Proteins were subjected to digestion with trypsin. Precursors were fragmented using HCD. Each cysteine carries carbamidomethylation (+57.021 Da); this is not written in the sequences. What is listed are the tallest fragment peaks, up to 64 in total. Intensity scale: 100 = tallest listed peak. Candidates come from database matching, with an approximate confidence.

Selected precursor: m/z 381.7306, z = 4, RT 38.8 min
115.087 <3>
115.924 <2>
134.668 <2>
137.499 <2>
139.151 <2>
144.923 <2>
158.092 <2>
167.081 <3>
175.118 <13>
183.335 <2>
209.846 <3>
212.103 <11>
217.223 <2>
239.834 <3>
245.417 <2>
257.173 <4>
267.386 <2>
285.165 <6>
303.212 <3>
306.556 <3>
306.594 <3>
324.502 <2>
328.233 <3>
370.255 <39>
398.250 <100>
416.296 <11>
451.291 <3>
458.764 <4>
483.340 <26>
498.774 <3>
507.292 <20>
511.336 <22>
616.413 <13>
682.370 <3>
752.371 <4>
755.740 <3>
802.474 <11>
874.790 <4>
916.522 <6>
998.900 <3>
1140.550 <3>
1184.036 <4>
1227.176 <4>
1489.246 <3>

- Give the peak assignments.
  y1-17 at 158.092; y1 at 175.118; int PN at 212.103; a3 at 257.173; b3 at 285.165; y2 at 303.212; a4 at 370.255; b4 at 398.250; y3 at 416.296; y8(2+) at 458.764; a5 at 483.340; y9-17(2+) at 498.774; y9(2+) at 507.292; b5 at 511.336; y5 at 616.413; y7 at 802.474; y8 at 916.522

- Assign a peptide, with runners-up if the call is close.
  RGALIPNGESLLKR (prob. 0.99)

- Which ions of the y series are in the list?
  y1, y2, y3, y5, y7, y8 and y9.

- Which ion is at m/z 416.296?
  The ion observed at m/z 416.296 is y3. It represents the last 3 residues (LKR), charge 1+.